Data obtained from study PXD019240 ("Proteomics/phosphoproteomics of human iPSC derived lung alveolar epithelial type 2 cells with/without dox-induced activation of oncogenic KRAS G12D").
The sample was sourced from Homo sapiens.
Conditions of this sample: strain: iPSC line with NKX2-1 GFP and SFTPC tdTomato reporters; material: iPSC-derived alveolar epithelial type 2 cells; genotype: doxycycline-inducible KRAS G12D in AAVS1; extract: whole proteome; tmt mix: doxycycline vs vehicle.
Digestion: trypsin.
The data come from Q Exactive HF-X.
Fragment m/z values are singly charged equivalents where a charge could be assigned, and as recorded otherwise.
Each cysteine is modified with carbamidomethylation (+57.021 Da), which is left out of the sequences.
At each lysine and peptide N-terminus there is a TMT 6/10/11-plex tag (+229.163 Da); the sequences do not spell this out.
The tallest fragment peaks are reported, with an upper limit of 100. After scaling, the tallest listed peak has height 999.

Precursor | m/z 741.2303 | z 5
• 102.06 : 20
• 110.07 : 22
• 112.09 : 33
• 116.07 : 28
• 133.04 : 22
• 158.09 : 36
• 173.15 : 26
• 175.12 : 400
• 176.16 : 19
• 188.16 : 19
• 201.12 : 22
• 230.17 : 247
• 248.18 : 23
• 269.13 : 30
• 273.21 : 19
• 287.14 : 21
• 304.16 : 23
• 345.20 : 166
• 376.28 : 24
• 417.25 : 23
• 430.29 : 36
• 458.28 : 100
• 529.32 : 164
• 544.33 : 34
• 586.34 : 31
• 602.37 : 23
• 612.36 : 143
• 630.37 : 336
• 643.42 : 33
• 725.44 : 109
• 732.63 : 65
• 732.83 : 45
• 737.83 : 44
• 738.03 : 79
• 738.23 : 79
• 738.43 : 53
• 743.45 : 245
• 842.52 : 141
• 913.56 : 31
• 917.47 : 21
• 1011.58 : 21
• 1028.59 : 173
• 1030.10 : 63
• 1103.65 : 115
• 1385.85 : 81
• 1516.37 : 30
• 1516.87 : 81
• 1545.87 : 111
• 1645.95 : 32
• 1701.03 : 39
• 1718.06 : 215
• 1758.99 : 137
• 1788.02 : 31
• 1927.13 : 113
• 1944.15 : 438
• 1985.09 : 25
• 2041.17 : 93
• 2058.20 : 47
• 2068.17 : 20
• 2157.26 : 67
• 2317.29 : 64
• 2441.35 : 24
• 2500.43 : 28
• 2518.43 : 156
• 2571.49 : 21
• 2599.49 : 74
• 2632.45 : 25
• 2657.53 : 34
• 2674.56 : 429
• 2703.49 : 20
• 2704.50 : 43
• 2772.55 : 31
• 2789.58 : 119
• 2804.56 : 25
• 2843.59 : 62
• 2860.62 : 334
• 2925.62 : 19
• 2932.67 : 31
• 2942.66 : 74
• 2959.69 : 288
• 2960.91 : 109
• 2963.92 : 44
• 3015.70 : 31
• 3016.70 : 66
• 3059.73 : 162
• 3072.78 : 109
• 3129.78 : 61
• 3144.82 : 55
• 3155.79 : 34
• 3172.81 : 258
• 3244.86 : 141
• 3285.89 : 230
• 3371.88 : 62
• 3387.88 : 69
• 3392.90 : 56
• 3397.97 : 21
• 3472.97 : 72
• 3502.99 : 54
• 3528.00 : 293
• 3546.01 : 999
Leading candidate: DIATIVADKCVNPETKRPYTVILIER, 0.99
Chemical formula: C157[13C]12H284N39[15N]3O47S
Calculated monoisotopic mass: 3701.1158 Da
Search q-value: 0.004
Protein: Ribosome maturation protein SBDS (SBDS, Q9Y3A5)
Position in protein: 110-135
Taxon: Homo sapiens
Observed mass: 3701.115 Da
Order not shown by the fragments: P13-E14, T15-R17, P18-V21
Peak identities: [(1944.15, "y14"), (2674.56, "y18"), (175.12, "y1"), (630.37, "b4"), (2860.62, "y20"), (3528.00, "b25"), (2959.69, "y21"), (3172.81, "b22"), (230.17, "tag ion"), (743.45, "b5"), (3285.89, "b23"), (1718.06, "y12"), (1028.59, "b8"), (345.20, "b1"), (529.32, "b3"), (3059.73, "b21"), (612.36, "b4-H2O"), (3244.86, "y24"), (842.52, "b6"), (1758.99, "b12"), (2789.58, "y19"), (1103.65, "y9"), (1927.13, "y14-NH3"), (1545.87, "b10"), (3072.78, "y22"), (725.44, "b5-H2O"), (458.28, "b2"), (2041.17, "y15-NH3"), (1385.85, "b9"), (738.03, "precursor-NH3^5+ isotope"), (738.23, "precursor-NH3^5+ 2nd isotope"), (2942.66, "b20-H2O"), (2599.49, "b17"), (2157.26, "y16"), (2317.29, "y17"), (2843.59, "y20-NH3"), (3144.82, "a22"), (738.43, "precursor-NH3^5+ 3rd isotope"), (2058.20, "y15"), (737.83, "precursor-NH3^5+"), (1701.03, "y12-NH3"), (158.09, "y1-NH3"), (430.29, "a2"), (2657.53, "y18-NH3"), (544.33, "int(ADK)"), (3155.79, "b22-NH3"), (643.42, "y5"), (112.09, "imm(R-NH3)"), (2772.55, "y19-NH3"), (913.56, "b7"), (1985.09, "b14"), (417.25, "y3"), (602.37, "a4"), (304.16, "y2"), (201.12, "int(TV)"), (133.04, "imm(C(cam))"), (2571.49, "a17"), (287.14, "y2-NH3"), (102.06, "imm(E)")]